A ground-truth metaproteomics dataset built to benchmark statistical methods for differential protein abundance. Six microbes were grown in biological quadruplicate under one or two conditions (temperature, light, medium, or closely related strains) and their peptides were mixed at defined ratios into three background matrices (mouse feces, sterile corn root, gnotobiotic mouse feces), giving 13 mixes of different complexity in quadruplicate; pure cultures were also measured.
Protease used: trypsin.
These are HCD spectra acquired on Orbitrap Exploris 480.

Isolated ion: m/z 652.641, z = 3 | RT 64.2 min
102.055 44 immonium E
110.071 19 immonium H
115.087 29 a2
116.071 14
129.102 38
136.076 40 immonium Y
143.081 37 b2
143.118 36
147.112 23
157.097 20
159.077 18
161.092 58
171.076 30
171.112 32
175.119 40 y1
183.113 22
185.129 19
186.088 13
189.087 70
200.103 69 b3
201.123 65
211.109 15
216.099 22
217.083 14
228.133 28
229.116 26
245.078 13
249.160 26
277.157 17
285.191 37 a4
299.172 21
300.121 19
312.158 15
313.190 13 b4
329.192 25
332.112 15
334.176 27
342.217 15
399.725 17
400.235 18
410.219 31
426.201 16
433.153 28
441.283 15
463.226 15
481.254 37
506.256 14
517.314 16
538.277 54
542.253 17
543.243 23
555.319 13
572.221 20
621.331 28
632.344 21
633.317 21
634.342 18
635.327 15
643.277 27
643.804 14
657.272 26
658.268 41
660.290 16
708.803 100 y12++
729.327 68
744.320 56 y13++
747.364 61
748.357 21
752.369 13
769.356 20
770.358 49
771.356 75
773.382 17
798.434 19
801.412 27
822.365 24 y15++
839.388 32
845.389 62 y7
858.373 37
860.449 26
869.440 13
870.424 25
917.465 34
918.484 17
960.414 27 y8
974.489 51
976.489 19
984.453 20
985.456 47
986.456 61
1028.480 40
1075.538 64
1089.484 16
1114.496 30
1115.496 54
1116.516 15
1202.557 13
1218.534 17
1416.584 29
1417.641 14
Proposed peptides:
#1 AAGLGVAPTEEDPDHYASR | almost certain, 99%
PTMs: none | Molecular formula: C83H126N24O31 | Calculated mass: 1954.9021 Da | Backbone bonds with an ion: 8 of 18 | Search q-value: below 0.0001 | Residues the ladder does not order: G5-V6, P8-E11, P13-S18
Likely co-fragmented peptide: EVTGGLDDTQLR, 2+, precursor 652.33. Ions: b2 229.116, y6 747.364, y7 860.449, y8 917.465, y9 974.489, y10 1075.538